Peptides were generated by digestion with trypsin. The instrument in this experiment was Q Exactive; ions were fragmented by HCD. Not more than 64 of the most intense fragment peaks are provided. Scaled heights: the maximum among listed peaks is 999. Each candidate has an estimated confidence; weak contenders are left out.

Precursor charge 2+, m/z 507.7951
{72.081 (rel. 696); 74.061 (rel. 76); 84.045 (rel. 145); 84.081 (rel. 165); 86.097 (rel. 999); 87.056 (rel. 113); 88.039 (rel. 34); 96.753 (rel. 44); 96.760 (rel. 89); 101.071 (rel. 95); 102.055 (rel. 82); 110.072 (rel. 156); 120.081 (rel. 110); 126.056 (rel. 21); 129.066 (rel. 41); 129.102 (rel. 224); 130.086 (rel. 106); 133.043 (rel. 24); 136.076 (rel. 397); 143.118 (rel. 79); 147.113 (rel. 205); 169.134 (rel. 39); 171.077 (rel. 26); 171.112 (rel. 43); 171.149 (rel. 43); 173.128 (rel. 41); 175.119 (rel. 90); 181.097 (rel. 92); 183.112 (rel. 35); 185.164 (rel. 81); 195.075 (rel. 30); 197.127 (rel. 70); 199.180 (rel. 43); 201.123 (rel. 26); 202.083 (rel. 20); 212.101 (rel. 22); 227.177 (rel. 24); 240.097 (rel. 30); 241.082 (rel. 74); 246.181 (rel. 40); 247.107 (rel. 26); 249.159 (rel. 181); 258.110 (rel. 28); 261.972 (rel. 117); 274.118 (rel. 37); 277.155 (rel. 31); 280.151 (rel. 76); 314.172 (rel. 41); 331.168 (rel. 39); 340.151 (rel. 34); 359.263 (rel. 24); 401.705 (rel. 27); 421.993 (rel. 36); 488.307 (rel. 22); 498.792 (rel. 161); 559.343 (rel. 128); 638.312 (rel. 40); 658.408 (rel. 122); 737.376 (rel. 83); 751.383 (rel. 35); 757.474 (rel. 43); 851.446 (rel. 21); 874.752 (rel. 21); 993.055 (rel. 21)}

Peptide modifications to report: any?
No modification to report.

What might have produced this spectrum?
QEVVAELVK (0.99)

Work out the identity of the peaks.
147.113 y1
246.181 y2
359.263 y3
488.307 y4
559.343 y5
658.408 y6
757.474 y7
258.110 b2
129.102 y1-H2O
130.086 y1-NH3
240.097 b2-H2O
241.082 b2-NH3
340.151 b3-NH3
638.312 b6-H2O
851.446 b8-NH3
101.071 a1
498.792 precursor-H2O++
143.118 internal VA-CO
171.112 internal VA
314.172 internal AEL
72.081 imm. V
84.045 imm. E-H2O
84.081 imm. K-NH3
86.097 imm. L/I
102.055 imm. E

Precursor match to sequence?
Theory gives m/z 507.7951; the error is then -0.1 ppm.

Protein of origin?
Deoxyribonuclease (TRIADDRAFT_25440, B3RWZ1, Trichoplax adhaerens), residues 32 to 40.

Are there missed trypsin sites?
No, none.

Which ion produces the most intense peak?
Peak m/z 86.097 -> imm. L/I: the immonium ion of leucine or isoleucine.